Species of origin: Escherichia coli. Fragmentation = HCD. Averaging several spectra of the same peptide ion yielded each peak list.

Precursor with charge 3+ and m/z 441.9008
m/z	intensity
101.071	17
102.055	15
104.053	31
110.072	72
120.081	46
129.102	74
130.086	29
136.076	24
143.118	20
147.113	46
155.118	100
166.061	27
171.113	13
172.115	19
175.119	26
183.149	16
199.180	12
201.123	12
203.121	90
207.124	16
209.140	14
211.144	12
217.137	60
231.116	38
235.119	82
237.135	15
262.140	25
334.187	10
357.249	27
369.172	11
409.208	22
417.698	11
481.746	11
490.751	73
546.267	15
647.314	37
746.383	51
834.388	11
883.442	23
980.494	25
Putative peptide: VMIPHVTHFDK
Match probability: 99%
Other possibilities: none in contention
Modifications: none; Theoretical neutral mass: 1322.6805 Da; Taxon: Escherichia coli; Residues whose order the peaks leave open: V1-M2
Assignments: M immonium at 104.053; H immonium at 110.072; F immonium at 120.081; y1-H2O at 129.102; y1-NH3 at 130.086; y1 at 147.113; int IP-CO at 183.149; int VT at 201.123; a2 at 203.121; int PH-CO at 207.124; int HV-CO at 209.140; int IP at 211.144; b2 at 231.116; int PH at 235.119; int HV at 237.135; y2 at 262.140; int PHV at 334.187; y3 at 409.208; y8-H2O^2 at 481.746; y8^2 at 490.751; y4 at 546.267; y5 at 647.314; y6 at 746.383; y7 at 883.442; y8 at 980.494